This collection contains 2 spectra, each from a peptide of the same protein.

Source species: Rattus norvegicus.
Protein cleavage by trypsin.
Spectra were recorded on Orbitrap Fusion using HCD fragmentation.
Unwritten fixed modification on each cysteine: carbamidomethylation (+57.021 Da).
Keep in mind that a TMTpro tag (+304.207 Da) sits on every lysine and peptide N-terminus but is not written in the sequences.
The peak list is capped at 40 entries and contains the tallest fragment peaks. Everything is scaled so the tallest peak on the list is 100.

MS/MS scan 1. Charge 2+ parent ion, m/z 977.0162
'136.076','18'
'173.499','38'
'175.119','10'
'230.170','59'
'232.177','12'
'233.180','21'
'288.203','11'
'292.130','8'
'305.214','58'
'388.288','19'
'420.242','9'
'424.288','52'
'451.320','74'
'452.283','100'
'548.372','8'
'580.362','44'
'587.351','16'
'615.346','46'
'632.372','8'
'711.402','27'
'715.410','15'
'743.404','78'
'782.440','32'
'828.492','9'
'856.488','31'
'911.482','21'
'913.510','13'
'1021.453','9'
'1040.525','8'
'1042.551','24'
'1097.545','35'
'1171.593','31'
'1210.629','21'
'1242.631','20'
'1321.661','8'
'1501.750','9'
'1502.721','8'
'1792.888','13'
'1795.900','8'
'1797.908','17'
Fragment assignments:
b1: 452.28
b3: 743.40
y1: 451.32
tag ion: 305.21
a1: 424.29
b2: 615.35
y2: 580.36
y7: 1097.55
y4: 782.44
b7: 1171.59
b4: 856.49
y3: 711.40
b6: 1042.55
y8: 1210.63
y5: 911.48
b8: 1242.63
immonium Y: 136.08
a2: 587.35
a3: 715.41
b5: 913.51
y10: 1501.75
a4: 828.49
int YQ: 292.13
b10: 1502.72
y6: 1040.53
y9-NH3: 1321.66
Ranked matches: {"FYQLGEEAMEK": "99%"}

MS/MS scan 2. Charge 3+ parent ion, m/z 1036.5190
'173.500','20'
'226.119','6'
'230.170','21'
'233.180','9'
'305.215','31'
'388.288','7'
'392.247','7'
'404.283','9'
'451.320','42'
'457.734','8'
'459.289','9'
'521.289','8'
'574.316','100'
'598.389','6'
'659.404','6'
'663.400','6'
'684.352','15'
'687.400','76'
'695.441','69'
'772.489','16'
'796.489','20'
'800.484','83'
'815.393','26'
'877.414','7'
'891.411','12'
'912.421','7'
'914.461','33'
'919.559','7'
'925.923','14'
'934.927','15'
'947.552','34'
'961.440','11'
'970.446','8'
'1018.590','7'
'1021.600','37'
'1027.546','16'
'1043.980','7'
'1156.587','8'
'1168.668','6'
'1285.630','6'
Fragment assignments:
y3: 695.44
y1: 451.32
y6: 1021.60
b5: 914.46
tag ion: 305.22
b4: 815.39
y4: 796.49
b6: 1027.55
b14++: 934.93
b3: 684.35
b14-H2O++: 925.92
b13++: 891.41
b15-H2O++: 961.44
b2: 521.29
b15++: 970.45
b7: 1156.59
b1: 392.25
b16++: 1043.98
int PQ: 226.12
y7: 1168.67
b8: 1285.63
y2: 598.39
Ranked matches: {"SEYMVIEEGGMNHSAFPQTPFK": "99%"}

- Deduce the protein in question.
  Potassium voltage-gated channel subfamily A member 3 (Kcna3, P15384).

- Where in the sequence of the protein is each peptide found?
  FYQLGEEAMEK (136-146), SEYMVIEEGGMNHSAFPQTPFK (477-498).

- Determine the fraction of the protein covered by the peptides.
  33 out of 525 residues (6%).